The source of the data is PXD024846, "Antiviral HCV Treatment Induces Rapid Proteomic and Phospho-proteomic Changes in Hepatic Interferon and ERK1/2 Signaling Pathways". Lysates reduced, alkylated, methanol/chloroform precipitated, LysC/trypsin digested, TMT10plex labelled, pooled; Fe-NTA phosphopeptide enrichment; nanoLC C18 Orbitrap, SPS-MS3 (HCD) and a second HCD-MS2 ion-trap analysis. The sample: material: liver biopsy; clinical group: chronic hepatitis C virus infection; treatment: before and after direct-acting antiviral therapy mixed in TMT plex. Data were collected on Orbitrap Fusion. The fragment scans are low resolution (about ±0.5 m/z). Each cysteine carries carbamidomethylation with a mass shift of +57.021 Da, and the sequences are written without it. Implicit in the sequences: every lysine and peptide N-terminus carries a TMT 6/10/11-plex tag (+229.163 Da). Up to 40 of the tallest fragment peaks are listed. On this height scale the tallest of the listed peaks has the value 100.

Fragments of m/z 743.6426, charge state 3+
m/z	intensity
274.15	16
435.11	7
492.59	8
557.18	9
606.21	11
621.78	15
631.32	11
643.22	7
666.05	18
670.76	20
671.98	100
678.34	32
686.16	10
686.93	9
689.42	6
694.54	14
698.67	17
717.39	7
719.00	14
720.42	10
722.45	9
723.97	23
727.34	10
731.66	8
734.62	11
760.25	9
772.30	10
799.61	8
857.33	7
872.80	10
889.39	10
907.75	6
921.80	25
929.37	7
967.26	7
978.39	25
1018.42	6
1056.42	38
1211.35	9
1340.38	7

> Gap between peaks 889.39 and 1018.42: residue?
Between the peaks lies a gap of 129.03, matching glutamate (E), for which the residue mass is 129.04.

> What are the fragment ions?
1056.42 b14++
921.80 b12++
978.39 b13++
670.76 b8++
274.15 y2+
621.78 b8-H3PO4++
631.32 y5+
606.21 b7++
872.80 b12-H3PO4++
686.16 b9-H3PO4++
889.39 y7+
557.18 b7-H3PO4++
760.25 y6+
1211.35 b7+
722.45 b4-H3PO4+
799.61 b10++
857.33 b11++
967.26 b5+
435.11 b5-H3PO4++
929.37 b13-H3PO4++
1340.38 b8+
1018.42 y8+

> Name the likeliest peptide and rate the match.
EFS[Phospho]FM[Oxidation]DEEEEDEIRV
Probability correct: 99%